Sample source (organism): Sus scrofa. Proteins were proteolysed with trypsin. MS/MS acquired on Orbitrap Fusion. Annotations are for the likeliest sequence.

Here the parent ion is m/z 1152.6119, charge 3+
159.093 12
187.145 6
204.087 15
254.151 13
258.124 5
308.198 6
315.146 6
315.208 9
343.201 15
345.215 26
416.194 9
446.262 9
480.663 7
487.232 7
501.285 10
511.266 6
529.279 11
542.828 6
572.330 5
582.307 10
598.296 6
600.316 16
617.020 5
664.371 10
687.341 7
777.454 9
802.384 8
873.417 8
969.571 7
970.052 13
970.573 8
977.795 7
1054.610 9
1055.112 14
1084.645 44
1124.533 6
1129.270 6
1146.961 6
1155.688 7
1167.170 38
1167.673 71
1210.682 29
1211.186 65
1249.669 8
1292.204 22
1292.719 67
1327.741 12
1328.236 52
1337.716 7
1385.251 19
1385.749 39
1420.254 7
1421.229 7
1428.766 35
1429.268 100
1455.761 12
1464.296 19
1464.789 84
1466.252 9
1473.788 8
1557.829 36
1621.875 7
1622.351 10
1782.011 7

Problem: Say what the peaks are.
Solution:
m/z 1429.27: y27²⁺ 13C
m/z 1167.67: y22²⁺ 13C
m/z 1211.19: y23²⁺ 13C
m/z 1084.65: y10
m/z 1385.75: y26²⁺ 13C
m/z 1167.17: y22²⁺
m/z 1428.77: y27²⁺
m/z 1210.68: y23²⁺
m/z 345.22: y3
m/z 1292.20: y24²⁺
m/z 1464.30: y28²⁺
m/z 1385.25: y26²⁺
m/z 600.32: b6
m/z 343.20: b4
m/z 1055.11: y20²⁺ 13C
m/z 254.15: b3-H2O
m/z 159.09: Imm-W
m/z 1455.76: y14-NH3
m/z 1327.74: y25²⁺
m/z 529.28: b5
m/z 582.31: b6-H2O
m/z 664.37: y6
m/z 501.29: a5
m/z 777.45: y7
m/z 446.26: y4
m/z 416.19: internal TGAW
m/z 1054.61: y20²⁺
m/z 802.38: b8
m/z 873.42: b9
m/z 970.57: y9-NH3
m/z 1155.69: y11
m/z 969.57: y18²⁺
m/z 687.34: b7
m/z 1420.25: y27-NH3²⁺
m/z 1782.01: y17
m/z 542.83: y10²⁺
m/z 187.15: a2
m/z 511.27: b5-H2O
m/z 315.15: internal GAW
m/z 308.20: internal PPI
m/z 258.12: internal AW

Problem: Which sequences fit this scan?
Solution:
#1 LTGAWASDAYSPQGLRPLVSTEAPPIIFATPTK	99%

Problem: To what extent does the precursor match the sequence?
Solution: The deviation from the calculated m/z of 1152.6118 is +0.1 ppm.